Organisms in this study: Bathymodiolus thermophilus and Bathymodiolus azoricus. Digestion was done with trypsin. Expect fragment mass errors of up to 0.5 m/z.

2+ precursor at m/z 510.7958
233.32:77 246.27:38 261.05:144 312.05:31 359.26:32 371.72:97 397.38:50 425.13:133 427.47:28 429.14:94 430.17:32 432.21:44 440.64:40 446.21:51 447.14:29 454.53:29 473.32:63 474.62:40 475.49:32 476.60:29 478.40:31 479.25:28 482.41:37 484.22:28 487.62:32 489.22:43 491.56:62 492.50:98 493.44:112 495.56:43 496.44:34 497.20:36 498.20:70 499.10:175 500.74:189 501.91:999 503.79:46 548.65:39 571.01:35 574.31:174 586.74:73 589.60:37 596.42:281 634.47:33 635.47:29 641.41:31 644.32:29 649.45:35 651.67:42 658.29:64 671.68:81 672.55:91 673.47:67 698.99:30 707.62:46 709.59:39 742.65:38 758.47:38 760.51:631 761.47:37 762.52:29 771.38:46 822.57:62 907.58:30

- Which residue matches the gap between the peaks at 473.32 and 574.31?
  Difference 100.99, in line with threonine (T) (residue mass 101.05).

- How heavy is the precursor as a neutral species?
  Subtract 1.00728 from the m/z and multiply the result by 2: 1019.577 Da.

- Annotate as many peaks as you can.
  246.27 is y2, 261.05 is b2, 359.26 is y3, 371.72 is y7-H2O 2+, 429.14 is b4-H2O, 430.17 is b4-H2O iso1, 473.32 is y4, 501.91 is prec-H2O 2+, 574.31 is y5, 644.32 is b6-H2O, 758.47 is b7-NH3, 760.51 is y7, 761.47 is y7 iso1, 907.58 is y8

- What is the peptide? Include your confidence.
  IFSVTNLAR
ID confidence: 99%

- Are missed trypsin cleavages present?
  There are none.